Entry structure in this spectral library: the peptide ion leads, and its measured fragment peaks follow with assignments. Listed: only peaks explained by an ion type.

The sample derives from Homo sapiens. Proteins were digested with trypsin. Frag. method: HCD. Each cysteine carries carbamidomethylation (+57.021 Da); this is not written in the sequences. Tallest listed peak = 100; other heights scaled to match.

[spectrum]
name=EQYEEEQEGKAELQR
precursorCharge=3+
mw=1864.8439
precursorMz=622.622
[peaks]
{136.076, 100.0} = imm. Y
{804.877, 83.8} = y13++
{723.347, 74.9} = y12++
{658.826, 67.1} = y11++
{240.098, 64.6} = b2-H2O
{714.341, 33.2} = y12-H2O++
{258.108, 32.6} = b2
{649.820, 30.5} = y11-H2O++
{293.113, 24.7} = internal-YE
{594.806, 22.6} = y10++ 13C
{594.304, 22.5} = y10++
{241.081, 20.8} = b2-NH3
{102.056, 20.3} = a1
{801.462, 18.6} = y7
{175.119, 17.2} = y1
{585.298, 15.8} = y10-H2O++
{529.780, 14.9} = y9++
{403.162, 14.9} = b3-H2O
{521.272, 13.9} = y9-NH3++
{369.139, 13.6} = internal-EEQ-H2O
{265.118, 12.8} = internal-YE-CO
{796.374, 12.6} = y13-NH3++
{401.231, 12.1} = y7++
{930.490, 11.1} = y8
{536.923, 9.6} = y13+++
{259.093, 9.4} = internal-EE
{416.261, 9.3} = y3
{387.148, 8.9} = internal-EEQ
{520.775, 7.5} = y9-H2O++
{456.747, 7.4} = y8-H2O++
{1058.545, 6.9} = y9
{303.173, 4.8} = y2
{422.157, 4.2} = internal-YEE
{101.071, 3.4} = imm. Q
{860.381, 3.4} = y14-NH3++
{457.242, 3.3} = y8-NH3++
Conf.: firm